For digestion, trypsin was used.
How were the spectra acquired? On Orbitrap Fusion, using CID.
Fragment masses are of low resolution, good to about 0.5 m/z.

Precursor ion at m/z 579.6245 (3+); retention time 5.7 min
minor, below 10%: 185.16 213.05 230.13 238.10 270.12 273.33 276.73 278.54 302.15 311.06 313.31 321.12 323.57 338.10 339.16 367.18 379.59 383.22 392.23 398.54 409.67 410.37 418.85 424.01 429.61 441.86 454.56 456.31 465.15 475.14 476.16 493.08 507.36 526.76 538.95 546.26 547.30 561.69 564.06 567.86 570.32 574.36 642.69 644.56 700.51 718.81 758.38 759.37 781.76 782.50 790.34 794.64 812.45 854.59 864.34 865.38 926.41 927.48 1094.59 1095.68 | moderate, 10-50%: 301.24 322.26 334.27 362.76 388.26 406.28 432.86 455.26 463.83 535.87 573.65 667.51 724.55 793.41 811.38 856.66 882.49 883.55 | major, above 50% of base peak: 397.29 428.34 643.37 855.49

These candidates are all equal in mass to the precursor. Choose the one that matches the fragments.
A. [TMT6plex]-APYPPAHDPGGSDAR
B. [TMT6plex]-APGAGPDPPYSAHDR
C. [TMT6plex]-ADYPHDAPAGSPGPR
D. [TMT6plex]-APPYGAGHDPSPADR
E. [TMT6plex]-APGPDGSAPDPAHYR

The answer is E.

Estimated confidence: high
Fragment assignments: 428.34: y7²⁺ or y12³⁺, 855.49: y7, 397.29: b7-H2O²⁺, 643.37: y5, 882.49: b8, 322.26: y5²⁺, 856.66: y7 M+1, 793.41: b7-H2O, 535.87: y10²⁺, 432.86: b8-H2O²⁺, 455.26: b3, 667.51: b5, 573.65: p-H2O³⁺, 301.24: b1, 362.76: b6²⁺, 463.83: y8²⁺, 334.27: b5²⁺, 406.28: b7²⁺, 883.55: b8 M+1, 724.55: b6, 811.38: b7, 644.56: y5 M+1, 700.51: b13²⁺, 1094.59: b10, 475.14: y3, 338.10: y2, 758.38: y6, 321.12: y2-NH3, 1095.68: b10 M+1, 926.41: y8, 456.31: b3 M+1, 507.36: y9²⁺, 812.45: b7 M+1, 546.26: y4, 273.33: a1, 476.16: y3 M+1, 927.48: y8 M+1, 759.37: y6 M+1